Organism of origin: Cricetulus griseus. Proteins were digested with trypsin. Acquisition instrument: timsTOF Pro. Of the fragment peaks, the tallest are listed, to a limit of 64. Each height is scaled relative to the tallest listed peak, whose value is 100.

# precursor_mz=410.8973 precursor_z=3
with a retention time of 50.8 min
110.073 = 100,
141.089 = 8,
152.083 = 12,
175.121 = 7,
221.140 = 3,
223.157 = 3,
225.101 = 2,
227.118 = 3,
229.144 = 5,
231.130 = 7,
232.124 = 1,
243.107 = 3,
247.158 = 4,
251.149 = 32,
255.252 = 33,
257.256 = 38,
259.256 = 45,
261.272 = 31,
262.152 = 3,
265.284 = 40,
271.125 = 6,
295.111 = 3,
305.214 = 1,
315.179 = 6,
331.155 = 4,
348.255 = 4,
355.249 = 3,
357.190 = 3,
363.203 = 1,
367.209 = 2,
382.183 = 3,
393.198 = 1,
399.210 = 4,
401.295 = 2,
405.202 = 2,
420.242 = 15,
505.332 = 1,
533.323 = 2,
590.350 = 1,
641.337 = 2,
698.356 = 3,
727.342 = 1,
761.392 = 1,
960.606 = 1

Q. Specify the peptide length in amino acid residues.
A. Length: 8 residues.

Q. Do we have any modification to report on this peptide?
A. Yes. The peptide carries the following: a TMTpro tag on the N-terminus.

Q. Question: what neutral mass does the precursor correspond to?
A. Take the m/z, subtract 1.00728, multiply what remains by 3, and you get 1229.670 Da.

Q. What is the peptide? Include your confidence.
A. {"[TMTpro]-DLGEIHSR": "almost certain, 99%"}

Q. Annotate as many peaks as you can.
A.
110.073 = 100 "H immonium",
141.089 = 8 "?",
152.083 = 12 "?",
175.121 = 7 "y1",
221.140 = 3 "?",
223.157 = 3 "?",
225.101 = 2 "?",
227.118 = 3 "?",
229.144 = 5 "?",
231.130 = 7 "?",
232.124 = 1 "?",
243.107 = 3 "?",
247.158 = 4 "?",
251.149 = 32 "?",
255.252 = 33 "?",
257.256 = 38 "?",
259.256 = 45 "?",
261.272 = 31 "?",
262.152 = 3 "y2",
265.284 = 40 "?",
271.125 = 6 "?",
295.111 = 3 "?",
305.214 = 1 "intact tag",
315.179 = 6 "?",
331.155 = 4 "?",
348.255 = 4 "?",
355.249 = 3 "?",
357.190 = 3 "?",
363.203 = 1 "?",
367.209 = 2 "?",
382.183 = 3 "y3-NH3",
393.198 = 1 "?",
399.210 = 4 "y3",
401.295 = 2 "?",
405.202 = 2 "?",
420.242 = 15 "b1",
505.332 = 1 "a2",
533.323 = 2 "b2",
590.350 = 1 "b3",
641.337 = 2 "y5",
698.356 = 3 "y6",
727.342 = 1 "?",
761.392 = 1 "?",
960.606 = 1 "?"

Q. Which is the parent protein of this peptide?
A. Biogenesis of lysosome-related organelles complex 1 subunit 5 (Bloc1s5, G3HD99), residues 40 to 47.

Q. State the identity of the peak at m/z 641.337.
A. You are looking at y5 at m/z 641.337, which corresponds to the last 5 residues (EIHSR), charge 1+.

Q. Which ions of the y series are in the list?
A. y1, y2, y3, y5 and y6.

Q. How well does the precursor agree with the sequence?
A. Error in ppm: +1.0 (calculated m/z 410.8969).